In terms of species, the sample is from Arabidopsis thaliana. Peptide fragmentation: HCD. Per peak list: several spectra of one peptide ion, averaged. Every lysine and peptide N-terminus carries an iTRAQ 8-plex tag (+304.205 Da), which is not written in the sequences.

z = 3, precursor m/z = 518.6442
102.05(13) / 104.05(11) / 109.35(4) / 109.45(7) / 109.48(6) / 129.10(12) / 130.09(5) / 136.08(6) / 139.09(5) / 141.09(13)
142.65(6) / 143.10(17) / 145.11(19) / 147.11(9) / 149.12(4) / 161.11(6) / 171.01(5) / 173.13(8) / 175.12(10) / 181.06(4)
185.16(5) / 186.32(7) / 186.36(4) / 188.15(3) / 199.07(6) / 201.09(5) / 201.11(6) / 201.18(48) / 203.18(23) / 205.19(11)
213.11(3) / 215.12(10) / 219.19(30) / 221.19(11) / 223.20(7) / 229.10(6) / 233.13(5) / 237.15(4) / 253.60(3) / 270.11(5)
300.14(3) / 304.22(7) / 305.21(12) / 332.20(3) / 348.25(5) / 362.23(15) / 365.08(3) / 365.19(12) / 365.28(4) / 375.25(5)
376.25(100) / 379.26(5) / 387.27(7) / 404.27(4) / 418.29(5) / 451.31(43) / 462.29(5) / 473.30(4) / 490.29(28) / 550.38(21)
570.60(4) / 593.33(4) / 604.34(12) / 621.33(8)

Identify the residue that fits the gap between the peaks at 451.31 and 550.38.
The distance between the peaks is 99.07, which fits the residue mass of valine (V), 99.07.

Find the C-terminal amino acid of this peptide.
K, that is, lysine.

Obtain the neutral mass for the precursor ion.
1552.911 Da, from (m/z − 1.00728) × 3.

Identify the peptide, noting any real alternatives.
#1 APMAESLVK: 99%

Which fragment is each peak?
451.31 = y1; 550.38 = y2; 376.25 = b1; 473.30 = b2; 604.34 = b3; 348.25 = a1; 300.14 = int. PMA; 102.05 = immonium E; 104.05 = immonium M; 305.21 = cleaved tag

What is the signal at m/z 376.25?
The ion at m/z 376.25 is b1, corresponding to the first residue (A), charge 1+.

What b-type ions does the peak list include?
b1, b2 and b3.

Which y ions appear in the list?
y1 and y2.